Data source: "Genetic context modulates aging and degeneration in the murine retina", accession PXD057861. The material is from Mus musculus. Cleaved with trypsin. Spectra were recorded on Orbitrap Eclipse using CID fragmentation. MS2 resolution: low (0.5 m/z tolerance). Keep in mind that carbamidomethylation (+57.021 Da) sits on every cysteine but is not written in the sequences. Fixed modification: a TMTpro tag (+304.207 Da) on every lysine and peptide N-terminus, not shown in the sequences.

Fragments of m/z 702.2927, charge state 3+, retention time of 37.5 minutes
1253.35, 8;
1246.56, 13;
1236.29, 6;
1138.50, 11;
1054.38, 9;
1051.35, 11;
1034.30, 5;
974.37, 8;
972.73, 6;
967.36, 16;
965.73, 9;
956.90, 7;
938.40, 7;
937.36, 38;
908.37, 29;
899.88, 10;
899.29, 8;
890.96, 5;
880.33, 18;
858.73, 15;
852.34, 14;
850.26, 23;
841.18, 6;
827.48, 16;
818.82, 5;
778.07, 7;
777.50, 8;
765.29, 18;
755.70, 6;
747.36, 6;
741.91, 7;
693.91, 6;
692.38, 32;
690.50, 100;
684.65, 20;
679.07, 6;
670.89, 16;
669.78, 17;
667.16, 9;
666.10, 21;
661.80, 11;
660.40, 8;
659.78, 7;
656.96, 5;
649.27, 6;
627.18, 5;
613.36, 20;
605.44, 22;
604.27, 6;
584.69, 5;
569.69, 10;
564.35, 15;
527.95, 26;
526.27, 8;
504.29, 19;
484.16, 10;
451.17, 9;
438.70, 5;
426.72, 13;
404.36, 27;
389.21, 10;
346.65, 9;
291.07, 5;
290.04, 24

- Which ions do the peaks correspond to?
  290.04 is y2, 389.21 is y3, 404.36 is b1, 504.29 is y4, 526.27 is y9++, 564.35 is b2, 569.69 is y10++, 584.69 is b7++, 604.27 is b8-H2O++, 605.44 is y5, 613.36 is b8++, 627.18 is y11++, 661.80 is b9-H2O++, 692.38 is b3, 741.91 is b10-H2O++, 747.36 is y6-H2O, 765.29 is y6, 852.34 is b4, 858.73 is b12++, 880.33 is y7, 908.37 is b13++, 937.36 is y8, 938.40 is y8 M+1, 956.90 is b14-H2O++, 965.73 is b14++, 967.36 is b5, 1051.35 is y9, 1054.38 is b6, 1138.50 is y10, 1253.35 is y11

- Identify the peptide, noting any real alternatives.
  VCQCDSNGDCTDVDR
Estimated probability: 0.99

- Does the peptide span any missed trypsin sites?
  Missed sites: 0.

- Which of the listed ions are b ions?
  b1, b2, b3, b4, b5, b6, b7, b8, b12, b13 and b14.